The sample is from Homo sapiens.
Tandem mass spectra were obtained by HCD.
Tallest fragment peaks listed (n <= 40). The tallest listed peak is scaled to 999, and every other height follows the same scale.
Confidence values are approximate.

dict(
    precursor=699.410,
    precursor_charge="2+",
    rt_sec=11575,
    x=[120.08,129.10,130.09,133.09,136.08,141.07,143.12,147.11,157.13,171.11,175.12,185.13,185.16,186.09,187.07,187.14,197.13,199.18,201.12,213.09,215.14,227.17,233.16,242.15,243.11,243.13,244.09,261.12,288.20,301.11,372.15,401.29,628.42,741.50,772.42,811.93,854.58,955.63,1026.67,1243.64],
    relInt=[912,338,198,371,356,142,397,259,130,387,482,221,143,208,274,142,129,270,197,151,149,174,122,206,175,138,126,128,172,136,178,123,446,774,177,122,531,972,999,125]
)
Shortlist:
1. ADGQATLLNLLLR [90%]
Modifications: none | Chemical formula: C61H108N18O19 | Calculated monoisotopic mass: 1396.8038 Da | Organism: Homo sapiens
Assigned peaks: y1+ +R 175.12; y2+ +L 288.20; y3+ +L 401.29; y5+ +NL 628.42; y6+ +L 741.50; y7+ +L 854.58; y8+ +T 955.63; y9+ +A 1026.67; b2+ +AD 187.07; b3+ +G 244.09; b4+ +Q 372.15; int GQ 186.09; int TL-CO 187.14; int TL-H2O 197.13; int LL-CO 199.18; int TL 215.14; int LL 227.17; int DGQ 301.11